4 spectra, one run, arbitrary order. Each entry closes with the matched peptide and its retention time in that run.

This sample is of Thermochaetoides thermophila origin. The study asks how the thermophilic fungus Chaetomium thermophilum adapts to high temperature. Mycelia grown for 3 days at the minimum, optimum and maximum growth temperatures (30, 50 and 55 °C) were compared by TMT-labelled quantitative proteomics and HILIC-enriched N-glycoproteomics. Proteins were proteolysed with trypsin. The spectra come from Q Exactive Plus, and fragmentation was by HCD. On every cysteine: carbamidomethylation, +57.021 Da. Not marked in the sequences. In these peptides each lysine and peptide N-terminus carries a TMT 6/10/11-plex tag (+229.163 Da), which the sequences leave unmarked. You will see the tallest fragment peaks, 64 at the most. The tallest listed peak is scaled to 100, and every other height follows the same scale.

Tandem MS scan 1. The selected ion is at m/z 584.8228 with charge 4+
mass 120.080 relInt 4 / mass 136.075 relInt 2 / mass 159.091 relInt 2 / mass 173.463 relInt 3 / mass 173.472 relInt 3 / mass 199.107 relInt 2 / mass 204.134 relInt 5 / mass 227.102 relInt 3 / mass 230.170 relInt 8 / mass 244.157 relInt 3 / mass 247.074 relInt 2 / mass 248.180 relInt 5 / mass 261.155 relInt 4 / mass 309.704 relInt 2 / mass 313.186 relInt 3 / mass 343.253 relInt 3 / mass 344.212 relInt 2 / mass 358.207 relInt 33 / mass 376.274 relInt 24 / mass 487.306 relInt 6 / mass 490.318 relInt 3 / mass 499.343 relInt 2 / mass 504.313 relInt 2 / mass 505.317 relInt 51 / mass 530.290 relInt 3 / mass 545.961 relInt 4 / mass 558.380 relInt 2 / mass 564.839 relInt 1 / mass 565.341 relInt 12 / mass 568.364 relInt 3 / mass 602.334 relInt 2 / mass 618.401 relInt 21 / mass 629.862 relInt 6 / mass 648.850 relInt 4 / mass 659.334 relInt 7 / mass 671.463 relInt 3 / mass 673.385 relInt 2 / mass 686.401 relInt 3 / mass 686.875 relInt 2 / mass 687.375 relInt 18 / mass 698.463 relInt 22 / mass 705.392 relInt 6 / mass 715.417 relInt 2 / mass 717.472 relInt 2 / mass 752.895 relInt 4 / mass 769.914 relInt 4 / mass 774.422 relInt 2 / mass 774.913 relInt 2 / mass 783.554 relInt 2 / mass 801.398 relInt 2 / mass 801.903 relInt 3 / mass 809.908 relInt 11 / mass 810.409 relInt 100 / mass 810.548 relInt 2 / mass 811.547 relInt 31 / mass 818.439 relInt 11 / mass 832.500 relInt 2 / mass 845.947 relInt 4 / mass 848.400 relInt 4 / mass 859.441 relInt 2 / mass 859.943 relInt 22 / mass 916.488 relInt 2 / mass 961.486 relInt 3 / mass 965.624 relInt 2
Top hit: NWELKEDMDVIEK, probability 99%
Ion assignments:
mass 120.080 relInt 4 assignment ? / mass 136.075 relInt 2 assignment ? / mass 159.091 relInt 2 assignment Imm-W / mass 173.463 relInt 3 assignment ? / mass 173.472 relInt 3 assignment ? / mass 199.107 relInt 2 assignment ? / mass 204.134 relInt 5 assignment ? / mass 227.102 relInt 3 assignment ? / mass 230.170 relInt 8 assignment intact tag / mass 244.157 relInt 3 assignment y2-H2O²⁺ / mass 247.074 relInt 2 assignment DM internal / mass 248.180 relInt 5 assignment ? / mass 261.155 relInt 4 assignment ? / mass 309.704 relInt 2 assignment y3²⁺ / mass 313.186 relInt 3 assignment ? / mass 343.253 relInt 3 assignment ? / mass 344.212 relInt 2 assignment b1 / mass 358.207 relInt 33 assignment ? / mass 376.274 relInt 24 assignment y1 / mass 487.306 relInt 6 assignment y2-H2O / mass 490.318 relInt 3 assignment ? / mass 499.343 relInt 2 assignment ? / mass 504.313 relInt 2 assignment ? / mass 505.317 relInt 51 assignment y2 / mass 530.290 relInt 3 assignment b2 / mass 545.961 relInt 4 assignment ? / mass 558.380 relInt 2 assignment ? / mass 564.839 relInt 1 assignment ? / mass 565.341 relInt 12 assignment b5²⁺ / mass 568.364 relInt 3 assignment ? / mass 602.334 relInt 2 assignment KED internal / mass 618.401 relInt 21 assignment y3 / mass 629.862 relInt 6 assignment b6²⁺ / mass 648.850 relInt 4 assignment ? / mass 659.334 relInt 7 assignment b3 / mass 671.463 relInt 3 assignment ? / mass 673.385 relInt 2 assignment ? / mass 686.401 relInt 3 assignment ? / mass 686.875 relInt 2 assignment ? / mass 687.375 relInt 18 assignment b7²⁺ / mass 698.463 relInt 22 assignment ? / mass 705.392 relInt 6 assignment ? / mass 715.417 relInt 2 assignment LKED internal / mass 717.472 relInt 2 assignment y4 / mass 752.895 relInt 4 assignment b8²⁺ / mass 769.914 relInt 4 assignment ? / mass 774.422 relInt 2 assignment y9-NH3²⁺ / mass 774.913 relInt 2 assignment ? / mass 783.554 relInt 2 assignment ? / mass 801.398 relInt 2 assignment b9-H2O²⁺ / mass 801.903 relInt 3 assignment b9-NH3²⁺ / mass 809.908 relInt 11 assignment ? / mass 810.409 relInt 100 assignment b9²⁺ / mass 810.548 relInt 2 assignment ? / mass 811.547 relInt 31 assignment ? / mass 818.439 relInt 11 assignment ? / mass 832.500 relInt 2 assignment y5 / mass 845.947 relInt 4 assignment ? / mass 848.400 relInt 4 assignment ? / mass 859.441 relInt 2 assignment ? / mass 859.943 relInt 22 assignment b10²⁺ / mass 916.488 relInt 2 assignment b11²⁺ / mass 961.486 relInt 3 assignment ? / mass 965.624 relInt 2 assignment ?
tR = 27.0 min

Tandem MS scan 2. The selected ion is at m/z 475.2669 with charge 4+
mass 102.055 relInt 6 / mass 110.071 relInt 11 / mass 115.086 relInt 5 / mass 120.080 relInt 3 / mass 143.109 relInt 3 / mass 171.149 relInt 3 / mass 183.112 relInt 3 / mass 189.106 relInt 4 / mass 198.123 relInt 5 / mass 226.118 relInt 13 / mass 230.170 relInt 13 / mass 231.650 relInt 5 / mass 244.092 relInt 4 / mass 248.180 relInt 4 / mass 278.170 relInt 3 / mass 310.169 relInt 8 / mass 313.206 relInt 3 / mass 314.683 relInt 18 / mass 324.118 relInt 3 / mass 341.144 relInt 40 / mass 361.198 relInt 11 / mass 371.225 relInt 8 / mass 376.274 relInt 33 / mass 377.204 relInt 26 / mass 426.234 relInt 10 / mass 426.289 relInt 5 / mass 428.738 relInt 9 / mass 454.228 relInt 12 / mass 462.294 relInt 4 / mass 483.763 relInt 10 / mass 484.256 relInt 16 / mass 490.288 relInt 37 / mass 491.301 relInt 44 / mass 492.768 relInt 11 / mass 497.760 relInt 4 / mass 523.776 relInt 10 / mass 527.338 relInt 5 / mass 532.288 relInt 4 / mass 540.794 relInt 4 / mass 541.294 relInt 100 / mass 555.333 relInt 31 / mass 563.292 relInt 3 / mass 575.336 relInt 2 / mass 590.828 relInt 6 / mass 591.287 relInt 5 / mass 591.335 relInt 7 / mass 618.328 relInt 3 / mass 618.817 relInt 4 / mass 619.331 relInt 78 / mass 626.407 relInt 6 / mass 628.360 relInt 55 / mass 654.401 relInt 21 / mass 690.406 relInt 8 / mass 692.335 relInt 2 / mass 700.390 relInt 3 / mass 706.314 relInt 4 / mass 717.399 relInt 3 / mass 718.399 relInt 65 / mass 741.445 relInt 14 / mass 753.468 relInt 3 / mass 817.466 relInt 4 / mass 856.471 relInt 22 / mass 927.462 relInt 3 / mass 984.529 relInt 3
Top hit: M[+15.9949]LEVVPQDIHDK, probability 99%
Ion assignments:
mass 102.055 relInt 6 assignment Imm-E / mass 110.071 relInt 11 assignment Imm-H / mass 115.086 relInt 5 assignment ? / mass 120.080 relInt 3 assignment ? / mass 143.109 relInt 3 assignment ? / mass 171.149 relInt 3 assignment ? / mass 183.112 relInt 3 assignment ? / mass 189.106 relInt 4 assignment ? / mass 198.123 relInt 5 assignment PQ-CO internal / mass 226.118 relInt 13 assignment PQ internal / mass 230.170 relInt 13 assignment intact tag / mass 231.650 relInt 5 assignment ? / mass 244.092 relInt 4 assignment QD internal / mass 248.180 relInt 4 assignment ? / mass 278.170 relInt 3 assignment ? / mass 310.169 relInt 8 assignment ? / mass 313.206 relInt 3 assignment ? / mass 314.683 relInt 18 assignment y3²⁺ / mass 324.118 relInt 3 assignment ? / mass 341.144 relInt 40 assignment PQD internal / mass 361.198 relInt 11 assignment y7³⁺ / mass 371.225 relInt 8 assignment y4²⁺ / mass 376.274 relInt 33 assignment y1 / mass 377.204 relInt 26 assignment b1 / mass 426.234 relInt 10 assignment ? / mass 426.289 relInt 5 assignment b2-CH4SO / mass 428.738 relInt 9 assignment y5²⁺ / mass 454.228 relInt 12 assignment PQDI internal / mass 462.294 relInt 4 assignment a2 / mass 483.763 relInt 10 assignment y6-H2O²⁺ / mass 484.256 relInt 16 assignment y6-NH3²⁺ / mass 490.288 relInt 37 assignment b2 / mass 491.301 relInt 44 assignment y2 / mass 492.768 relInt 11 assignment y6²⁺ / mass 497.760 relInt 4 assignment ? / mass 523.776 relInt 10 assignment ? / mass 527.338 relInt 5 assignment ? / mass 532.288 relInt 4 assignment y7-H2O²⁺ / mass 540.794 relInt 4 assignment ? / mass 541.294 relInt 100 assignment y7²⁺ / mass 555.333 relInt 31 assignment b3-CH4SO / mass 563.292 relInt 3 assignment ? / mass 575.336 relInt 2 assignment ? / mass 590.828 relInt 6 assignment y8²⁺ / mass 591.287 relInt 5 assignment PQDIH internal / mass 591.335 relInt 7 assignment a3 / mass 618.328 relInt 3 assignment ? / mass 618.817 relInt 4 assignment ? / mass 619.331 relInt 78 assignment b3 / mass 626.407 relInt 6 assignment ? / mass 628.360 relInt 55 assignment y3 / mass 654.401 relInt 21 assignment b4-CH4SO / mass 690.406 relInt 8 assignment a4 / mass 692.335 relInt 2 assignment ? / mass 700.390 relInt 3 assignment b4-H2O / mass 706.314 relInt 4 assignment PQDIHD internal / mass 717.399 relInt 3 assignment ? / mass 718.399 relInt 65 assignment b4 / mass 741.445 relInt 14 assignment y4 / mass 753.468 relInt 3 assignment b5-CH4SO / mass 817.466 relInt 4 assignment b5 / mass 856.471 relInt 22 assignment y5 / mass 927.462 relInt 3 assignment ? / mass 984.529 relInt 3 assignment y6
tR = 18.6 min

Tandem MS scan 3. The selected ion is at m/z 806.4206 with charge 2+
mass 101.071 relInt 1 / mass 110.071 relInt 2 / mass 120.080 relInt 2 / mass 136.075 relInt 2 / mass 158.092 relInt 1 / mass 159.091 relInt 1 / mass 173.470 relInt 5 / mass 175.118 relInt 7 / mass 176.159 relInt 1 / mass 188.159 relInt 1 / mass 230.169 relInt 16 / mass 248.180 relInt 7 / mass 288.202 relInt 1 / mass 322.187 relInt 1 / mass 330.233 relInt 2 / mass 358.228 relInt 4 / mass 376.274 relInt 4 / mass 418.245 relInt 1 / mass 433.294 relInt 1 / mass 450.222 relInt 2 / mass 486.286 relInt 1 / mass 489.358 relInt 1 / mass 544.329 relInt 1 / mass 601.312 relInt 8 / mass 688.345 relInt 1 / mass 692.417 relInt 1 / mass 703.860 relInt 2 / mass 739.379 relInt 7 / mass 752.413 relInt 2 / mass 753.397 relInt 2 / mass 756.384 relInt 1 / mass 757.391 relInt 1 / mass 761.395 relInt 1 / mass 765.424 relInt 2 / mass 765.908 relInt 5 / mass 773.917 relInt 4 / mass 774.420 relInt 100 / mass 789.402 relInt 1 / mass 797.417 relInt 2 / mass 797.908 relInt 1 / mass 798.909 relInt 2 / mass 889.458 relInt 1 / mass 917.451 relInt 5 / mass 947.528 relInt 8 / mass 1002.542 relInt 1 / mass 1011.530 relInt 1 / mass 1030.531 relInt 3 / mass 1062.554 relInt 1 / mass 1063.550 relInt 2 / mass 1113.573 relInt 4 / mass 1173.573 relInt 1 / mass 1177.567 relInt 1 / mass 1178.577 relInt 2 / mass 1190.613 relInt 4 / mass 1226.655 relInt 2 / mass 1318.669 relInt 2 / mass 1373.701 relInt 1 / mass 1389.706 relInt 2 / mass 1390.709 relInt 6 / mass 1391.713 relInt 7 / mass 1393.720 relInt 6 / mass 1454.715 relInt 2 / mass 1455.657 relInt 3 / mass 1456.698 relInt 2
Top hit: QQDSTQLM[+15.9949]LFR, probability 99%
Ion assignments:
mass 101.071 relInt 1 assignment Imm-Q / mass 110.071 relInt 2 assignment ? / mass 120.080 relInt 2 assignment Imm-F / mass 136.075 relInt 2 assignment ? / mass 158.092 relInt 1 assignment y1-NH3 / mass 159.091 relInt 1 assignment ? / mass 173.470 relInt 5 assignment ? / mass 175.118 relInt 7 assignment y1 / mass 176.159 relInt 1 assignment ? / mass 188.159 relInt 1 assignment ? / mass 230.169 relInt 16 assignment intact tag / mass 248.180 relInt 7 assignment ? / mass 288.202 relInt 1 assignment ? / mass 322.187 relInt 1 assignment y2 / mass 330.233 relInt 2 assignment a1 / mass 358.228 relInt 4 assignment b1 / mass 376.274 relInt 4 assignment ? / mass 418.245 relInt 1 assignment y3-NH3 / mass 433.294 relInt 1 assignment ? / mass 450.222 relInt 2 assignment ? / mass 486.286 relInt 1 assignment b2 / mass 489.358 relInt 1 assignment ? / mass 544.329 relInt 1 assignment ? / mass 601.312 relInt 8 assignment b3 / mass 688.345 relInt 1 assignment b4 / mass 692.417 relInt 1 assignment ? / mass 703.860 relInt 2 assignment ? / mass 739.379 relInt 7 assignment ? / mass 752.413 relInt 2 assignment ? / mass 753.397 relInt 2 assignment ? / mass 756.384 relInt 1 assignment ? / mass 757.391 relInt 1 assignment ? / mass 761.395 relInt 1 assignment ? / mass 765.424 relInt 2 assignment ? / mass 765.908 relInt 5 assignment ? / mass 773.917 relInt 4 assignment ? / mass 774.420 relInt 100 assignment parent-CH4SO²⁺ / mass 789.402 relInt 1 assignment ? / mass 797.417 relInt 2 assignment parent-H2O²⁺ / mass 797.908 relInt 1 assignment parent-NH3²⁺ / mass 798.909 relInt 2 assignment ? / mass 889.458 relInt 1 assignment a6 / mass 917.451 relInt 5 assignment b6 / mass 947.528 relInt 8 assignment y8-CH4SO / mass 1002.542 relInt 1 assignment a7 / mass 1011.530 relInt 1 assignment y8 / mass 1030.531 relInt 3 assignment b7 / mass 1062.554 relInt 1 assignment y9-CH4SO / mass 1063.550 relInt 2 assignment y9-CH4SO M+1 / mass 1113.573 relInt 4 assignment b8-CH4SO / mass 1173.573 relInt 1 assignment ? / mass 1177.567 relInt 1 assignment b8 / mass 1178.577 relInt 2 assignment ? / mass 1190.613 relInt 4 assignment y10-CH4SO / mass 1226.655 relInt 2 assignment b9-CH4SO / mass 1318.669 relInt 2 assignment ? / mass 1373.701 relInt 1 assignment ? / mass 1389.706 relInt 2 assignment ? / mass 1390.709 relInt 6 assignment ? / mass 1391.713 relInt 7 assignment ? / mass 1393.720 relInt 6 assignment ? / mass 1454.715 relInt 2 assignment ? / mass 1455.657 relInt 3 assignment ? / mass 1456.698 relInt 2 assignment ?
tR = 22.1 min

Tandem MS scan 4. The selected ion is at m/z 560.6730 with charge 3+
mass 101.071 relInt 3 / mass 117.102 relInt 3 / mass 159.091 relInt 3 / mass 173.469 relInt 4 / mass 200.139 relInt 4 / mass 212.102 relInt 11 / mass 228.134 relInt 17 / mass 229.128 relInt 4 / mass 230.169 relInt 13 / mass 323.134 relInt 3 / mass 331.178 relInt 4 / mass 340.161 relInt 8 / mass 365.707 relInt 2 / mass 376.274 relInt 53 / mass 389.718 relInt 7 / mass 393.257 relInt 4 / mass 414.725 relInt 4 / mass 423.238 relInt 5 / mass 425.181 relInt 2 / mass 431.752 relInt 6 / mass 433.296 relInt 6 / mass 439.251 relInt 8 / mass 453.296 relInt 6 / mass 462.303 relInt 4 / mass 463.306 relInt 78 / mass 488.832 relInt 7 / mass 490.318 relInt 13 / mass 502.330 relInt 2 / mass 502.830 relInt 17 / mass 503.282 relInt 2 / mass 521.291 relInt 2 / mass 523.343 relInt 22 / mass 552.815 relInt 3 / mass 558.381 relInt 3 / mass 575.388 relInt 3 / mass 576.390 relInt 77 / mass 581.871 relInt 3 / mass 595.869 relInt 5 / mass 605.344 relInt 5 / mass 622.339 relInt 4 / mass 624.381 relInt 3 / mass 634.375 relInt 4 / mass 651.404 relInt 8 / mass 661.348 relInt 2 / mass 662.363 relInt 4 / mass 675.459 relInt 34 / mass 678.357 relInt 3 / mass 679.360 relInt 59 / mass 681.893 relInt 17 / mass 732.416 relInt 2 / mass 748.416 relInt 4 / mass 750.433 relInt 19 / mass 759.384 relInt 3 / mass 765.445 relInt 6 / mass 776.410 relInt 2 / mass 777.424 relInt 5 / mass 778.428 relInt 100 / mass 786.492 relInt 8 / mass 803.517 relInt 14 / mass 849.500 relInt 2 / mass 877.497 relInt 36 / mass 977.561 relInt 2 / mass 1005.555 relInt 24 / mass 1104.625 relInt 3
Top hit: FGSTGVVQVLSK, probability 99%
Ion assignments:
mass 101.071 relInt 3 assignment Imm-Q / mass 117.102 relInt 3 assignment ? / mass 159.091 relInt 3 assignment ? / mass 173.469 relInt 4 assignment ? / mass 200.139 relInt 4 assignment VQ-CO internal / mass 212.102 relInt 11 assignment ? / mass 228.134 relInt 17 assignment VQ internal / mass 229.128 relInt 4 assignment ? / mass 230.169 relInt 13 assignment intact tag / mass 323.134 relInt 3 assignment ? / mass 331.178 relInt 4 assignment ? / mass 340.161 relInt 8 assignment ? / mass 365.707 relInt 2 assignment ? / mass 376.274 relInt 53 assignment y1 / mass 389.718 relInt 7 assignment ? / mass 393.257 relInt 4 assignment y5-H2O²⁺ / mass 414.725 relInt 4 assignment ? / mass 423.238 relInt 5 assignment ? / mass 425.181 relInt 2 assignment ? / mass 431.752 relInt 6 assignment ? / mass 433.296 relInt 6 assignment ? / mass 439.251 relInt 8 assignment ? / mass 453.296 relInt 6 assignment ? / mass 462.303 relInt 4 assignment ? / mass 463.306 relInt 78 assignment y2 / mass 488.832 relInt 7 assignment ? / mass 490.318 relInt 13 assignment ? / mass 502.330 relInt 2 assignment ? / mass 502.830 relInt 17 assignment ? / mass 503.282 relInt 2 assignment b3-H2O / mass 521.291 relInt 2 assignment b3 / mass 523.343 relInt 22 assignment ? / mass 552.815 relInt 3 assignment ? / mass 558.381 relInt 3 assignment y3-H2O / mass 575.388 relInt 3 assignment ? / mass 576.390 relInt 77 assignment y3 / mass 581.871 relInt 3 assignment ? / mass 595.869 relInt 5 assignment ? / mass 605.344 relInt 5 assignment ? / mass 622.339 relInt 4 assignment b4 / mass 624.381 relInt 3 assignment ? / mass 634.375 relInt 4 assignment ? / mass 651.404 relInt 8 assignment ? / mass 661.348 relInt 2 assignment b5-H2O / mass 662.363 relInt 4 assignment ? / mass 675.459 relInt 34 assignment y4 / mass 678.357 relInt 3 assignment ? / mass 679.360 relInt 59 assignment b5 / mass 681.893 relInt 17 assignment ? / mass 732.416 relInt 2 assignment ? / mass 748.416 relInt 4 assignment ? / mass 750.433 relInt 19 assignment a6 / mass 759.384 relInt 3 assignment ? / mass 765.445 relInt 6 assignment ? / mass 776.410 relInt 2 assignment ? / mass 777.424 relInt 5 assignment ? / mass 778.428 relInt 100 assignment b6 / mass 786.492 relInt 8 assignment y5-NH3 / mass 803.517 relInt 14 assignment y5 / mass 849.500 relInt 2 assignment a7 / mass 877.497 relInt 36 assignment b7 / mass 977.561 relInt 2 assignment a8 / mass 1005.555 relInt 24 assignment b8 / mass 1104.625 relInt 3 assignment b9
tR = 27.3 min